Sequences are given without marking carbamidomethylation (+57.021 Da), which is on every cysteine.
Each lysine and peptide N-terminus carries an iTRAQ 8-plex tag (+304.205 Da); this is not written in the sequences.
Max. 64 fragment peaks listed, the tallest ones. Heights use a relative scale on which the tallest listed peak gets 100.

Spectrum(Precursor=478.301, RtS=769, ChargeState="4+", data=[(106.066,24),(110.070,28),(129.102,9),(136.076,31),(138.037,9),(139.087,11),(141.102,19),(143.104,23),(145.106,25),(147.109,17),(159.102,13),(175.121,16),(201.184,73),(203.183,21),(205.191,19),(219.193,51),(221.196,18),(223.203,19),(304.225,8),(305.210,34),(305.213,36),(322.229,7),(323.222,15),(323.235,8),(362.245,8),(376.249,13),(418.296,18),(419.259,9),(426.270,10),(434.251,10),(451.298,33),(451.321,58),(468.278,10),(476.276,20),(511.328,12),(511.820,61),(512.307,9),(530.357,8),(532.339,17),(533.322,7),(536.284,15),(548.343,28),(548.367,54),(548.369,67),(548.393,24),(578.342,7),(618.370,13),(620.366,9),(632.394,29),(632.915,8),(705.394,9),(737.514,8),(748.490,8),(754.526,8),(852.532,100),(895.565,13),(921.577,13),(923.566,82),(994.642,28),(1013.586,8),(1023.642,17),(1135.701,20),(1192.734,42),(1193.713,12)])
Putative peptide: KDAVIGAVPK
Match probability: 99%
Mods: only the fixed ones
Elemental formula: C66[13C]21H152N21[15N]3O22
From protein: Thioredoxin domain-containing protein (Ahy_B08g092660, A0A444Y4E5)
Species: Arachis hypogaea
Neutral mass: 1909.175 Da
Residues the ladder does not order: none
Marked peaks:
* 451.321 = y1
* 548.369 = y2
* 737.514 = b1
* 852.532 = b2
* 923.566 = b3
* 511.820 = b4^2+
* 1135.701 = b5
* 1192.734 = b6
* 632.394 = b7^2+
* 530.357 = y2-H2O
* 578.342 = y9-H2O^2+
* 895.565 = a3
* 305.210 = tag ion

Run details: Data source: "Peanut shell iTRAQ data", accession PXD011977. Taxon: Arachis hypogaea. Experimental condition: run type: fraction series; material: shell; extract: high-pH reversed-phase peptide fraction; itraq channels: mixed treatment conditions. Digested with trypsin. Mass spectrometer: TripleTOF 5600.